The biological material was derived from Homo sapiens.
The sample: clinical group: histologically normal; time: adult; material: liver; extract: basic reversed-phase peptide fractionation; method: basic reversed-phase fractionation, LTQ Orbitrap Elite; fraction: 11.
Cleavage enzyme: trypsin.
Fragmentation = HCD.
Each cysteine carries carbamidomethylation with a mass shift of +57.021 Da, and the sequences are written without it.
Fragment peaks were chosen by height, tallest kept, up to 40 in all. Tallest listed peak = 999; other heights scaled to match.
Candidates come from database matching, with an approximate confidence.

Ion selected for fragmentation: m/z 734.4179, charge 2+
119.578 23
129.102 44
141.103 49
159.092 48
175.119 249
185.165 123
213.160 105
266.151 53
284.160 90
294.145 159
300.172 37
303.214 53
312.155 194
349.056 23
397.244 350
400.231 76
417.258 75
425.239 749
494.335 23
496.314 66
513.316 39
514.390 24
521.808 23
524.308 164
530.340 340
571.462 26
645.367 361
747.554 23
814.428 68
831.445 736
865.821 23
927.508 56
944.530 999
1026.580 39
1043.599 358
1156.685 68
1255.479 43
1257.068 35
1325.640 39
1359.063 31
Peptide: [-17.0265]-QSILVLWDINKR (0.99)
Molecular formula: C68H110N18O18; From protein: 17-beta-hydroxysteroid dehydrogenase 13 (HSD17B13, Q7Z5P4); Location: 60-71; Taxon: Homo sapiens; Neutral mass: 1466.821 Da
Peaks accounted for:
159.092 imm W
175.119 y1
185.165 internal LV-CO
213.160 internal LV
284.160 a3
294.145 b3-H2O
300.172 internal LW
303.214 y2
312.155 b3
397.244 a4
400.231 y3-NH3
417.258 y3
425.239 b4
496.314 a5
513.316 y4-NH3
524.308 b5
530.340 y4
645.367 y5
831.445 y6
927.508 y7-NH3
944.530 y7
1026.580 y8-NH3
1043.599 y8
1156.685 y9